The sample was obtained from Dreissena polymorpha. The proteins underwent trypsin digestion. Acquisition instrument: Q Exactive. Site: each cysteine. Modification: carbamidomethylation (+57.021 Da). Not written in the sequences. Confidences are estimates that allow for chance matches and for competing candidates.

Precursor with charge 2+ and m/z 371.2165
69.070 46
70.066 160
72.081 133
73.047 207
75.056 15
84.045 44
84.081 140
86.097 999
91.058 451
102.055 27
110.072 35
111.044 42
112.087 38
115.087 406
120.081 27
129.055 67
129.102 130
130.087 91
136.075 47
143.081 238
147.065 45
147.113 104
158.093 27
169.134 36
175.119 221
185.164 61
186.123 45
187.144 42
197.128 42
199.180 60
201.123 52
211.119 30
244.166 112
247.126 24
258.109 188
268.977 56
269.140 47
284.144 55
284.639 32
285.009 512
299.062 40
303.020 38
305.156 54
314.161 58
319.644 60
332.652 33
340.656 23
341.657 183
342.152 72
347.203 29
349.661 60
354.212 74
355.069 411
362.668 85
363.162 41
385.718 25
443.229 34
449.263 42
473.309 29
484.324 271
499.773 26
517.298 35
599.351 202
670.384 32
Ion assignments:
* 70.07 = imm(P)
* 72.08 = imm(V)
* 86.10 = imm(L/I)
* 112.09 = imm(R-NH3)
* 115.09 = a2
* 143.08 = b2
* 158.09 = y1-NH3
* 169.13 = int(PV-CO)
* 175.12 = y1
* 197.13 = int(PV)
* 258.11 = b3
* 354.21 = y3-NH3
* 484.32 = y4
* 599.35 = y5
* 670.38 = y6
Plausible peptides:
1. AADLPVR - high
Modifications: none
Formula: C32H56N10O10
Theoretical neutral mass: 740.4181 Da
Mass error: +0.5 ppm
Explained intensity: 43%
Backbone bonds with an ion: 4 of 6
Species: Dreissena polymorpha